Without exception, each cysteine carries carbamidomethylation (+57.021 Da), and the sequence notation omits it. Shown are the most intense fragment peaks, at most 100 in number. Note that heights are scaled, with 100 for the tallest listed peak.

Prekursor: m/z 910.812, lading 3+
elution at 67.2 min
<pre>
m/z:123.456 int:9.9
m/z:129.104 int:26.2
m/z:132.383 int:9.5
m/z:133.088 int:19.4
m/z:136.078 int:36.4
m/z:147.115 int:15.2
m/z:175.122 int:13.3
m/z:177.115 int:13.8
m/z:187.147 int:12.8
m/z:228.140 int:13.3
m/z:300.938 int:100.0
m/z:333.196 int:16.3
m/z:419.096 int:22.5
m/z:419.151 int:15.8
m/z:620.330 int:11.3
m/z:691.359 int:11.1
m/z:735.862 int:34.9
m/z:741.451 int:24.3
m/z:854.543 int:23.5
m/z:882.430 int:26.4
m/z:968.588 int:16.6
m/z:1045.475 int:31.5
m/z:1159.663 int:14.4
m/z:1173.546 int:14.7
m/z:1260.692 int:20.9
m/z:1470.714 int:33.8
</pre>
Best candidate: GKVTELLINYEPSLQYFSEWWK (90%)
Mods: none
Theoretical neutral mass: 2729.3741 Da
Bonds covered: 9 of 21
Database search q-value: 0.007
Order not shown by the fragments: G1-L7, Y10-E11, P12-L14, F17-W20
Peak assignments:
y1-H2O: 129.104
immonium Y: 136.078
y1: 147.115
y2: 333.196
y11^2: 735.862
b7: 741.451
b8: 854.543
y6: 882.430
b9: 968.588
y7: 1045.475
y8: 1173.546
b11: 1260.692
y11: 1470.714

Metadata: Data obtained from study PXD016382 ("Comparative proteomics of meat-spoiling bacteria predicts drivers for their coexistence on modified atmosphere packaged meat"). Cells lysed in 8 M urea by bead beating, reduced (DTT), alkylated (chloroacetamide), trypsin digested, desalted; nanoLC C18 50 min gradient on Q Exactive HF-X, DDA, HCD, positive mode, label-free quantification. Sample details: material: bacterial cells; medium: meat simulation medium; time: exponential growth phase. Digestion: trypsin. Mass spectrometer Q Exactive HF-X, fragmentation HCD.